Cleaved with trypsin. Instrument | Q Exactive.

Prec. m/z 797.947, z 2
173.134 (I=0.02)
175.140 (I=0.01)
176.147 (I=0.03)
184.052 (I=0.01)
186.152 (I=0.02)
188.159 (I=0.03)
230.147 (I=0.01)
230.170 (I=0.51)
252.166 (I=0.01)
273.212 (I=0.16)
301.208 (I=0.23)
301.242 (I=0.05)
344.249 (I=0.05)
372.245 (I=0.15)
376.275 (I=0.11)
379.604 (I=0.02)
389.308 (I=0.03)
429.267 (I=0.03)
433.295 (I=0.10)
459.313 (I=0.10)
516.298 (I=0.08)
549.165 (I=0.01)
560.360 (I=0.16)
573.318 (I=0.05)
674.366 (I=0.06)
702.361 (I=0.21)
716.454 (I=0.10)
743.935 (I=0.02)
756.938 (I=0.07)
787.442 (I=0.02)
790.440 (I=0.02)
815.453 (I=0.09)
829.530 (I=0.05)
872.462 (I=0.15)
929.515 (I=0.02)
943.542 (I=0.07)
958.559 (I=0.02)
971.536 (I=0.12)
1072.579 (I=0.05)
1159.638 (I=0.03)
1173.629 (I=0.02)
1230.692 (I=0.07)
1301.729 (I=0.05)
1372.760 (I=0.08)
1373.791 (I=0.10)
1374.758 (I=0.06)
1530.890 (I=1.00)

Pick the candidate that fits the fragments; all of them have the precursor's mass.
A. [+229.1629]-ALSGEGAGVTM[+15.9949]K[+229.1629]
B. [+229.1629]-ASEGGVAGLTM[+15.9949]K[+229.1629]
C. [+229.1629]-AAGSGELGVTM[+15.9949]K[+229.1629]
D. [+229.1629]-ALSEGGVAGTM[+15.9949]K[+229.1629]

C
b and y ions with a match: 6 for A, 4 for B, 11 for C and 4 for D.

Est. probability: 99%
Peak assignments: 230.170 (tag ion), 273.212 (a1), 301.208 (b1), 344.249 (a2), 372.245 (b2), 376.275 (y1), 429.267 (b3), 459.313 (y2-CH4SO), 516.298 (b4), 560.360 (y3-CH4SO), 573.318 (b5), 674.366 (a6), 702.361 (b6), 716.454 (y5-CH4SO), 815.453 (b7), 829.530 (y6-CH4SO), 872.462 (b8), 943.542 (a9), 971.536 (b9), 1072.579 (b10), 1230.692 (y11-CH4SO)